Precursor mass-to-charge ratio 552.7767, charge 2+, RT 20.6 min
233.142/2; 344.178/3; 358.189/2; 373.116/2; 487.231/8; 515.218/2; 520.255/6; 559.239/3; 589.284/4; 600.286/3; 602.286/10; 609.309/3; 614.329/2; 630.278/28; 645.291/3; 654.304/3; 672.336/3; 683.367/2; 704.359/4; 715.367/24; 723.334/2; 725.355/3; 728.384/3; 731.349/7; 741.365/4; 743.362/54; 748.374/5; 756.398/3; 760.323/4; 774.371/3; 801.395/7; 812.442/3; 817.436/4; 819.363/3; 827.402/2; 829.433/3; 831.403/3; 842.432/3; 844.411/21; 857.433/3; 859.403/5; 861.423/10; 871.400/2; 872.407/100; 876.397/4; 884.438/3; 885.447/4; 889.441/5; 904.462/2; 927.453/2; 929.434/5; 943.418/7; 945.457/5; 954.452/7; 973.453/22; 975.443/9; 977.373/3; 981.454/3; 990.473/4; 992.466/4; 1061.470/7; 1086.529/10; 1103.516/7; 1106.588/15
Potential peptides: {"AERDSALETL": 0.99}
PTMs: none; Chemical formula: C45H77N13O19; Precursor error: -6.3 ppm; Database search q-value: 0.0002; Protein: Nuclear mitotic apparatus protein 1 (NUMA1, Q14980); Measured neutral mass: 1103.539 Da
Assignments:
ion	m/z
y2	233.142
y7	748.374
y8	904.462
b5	559.239
b6	630.278
b7	743.362
b8	872.407
b9	973.453
b9++	487.231
y3-H2O	344.178
b7-H2O	725.355
a6	602.286
a7	715.367
a8	844.411
a9	945.457

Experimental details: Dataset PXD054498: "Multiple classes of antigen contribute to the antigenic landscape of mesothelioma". The sample was obtained from Homo sapiens. Sample details: material: pleural effusion cells; clinical group: epithelioid malignant pleural mesothelioma; extract: HLA class I peptides (W6/32 immunoprecipitation). There was no protease digestion in this experiment. The data come from Bruker Daltonics timsTOF series.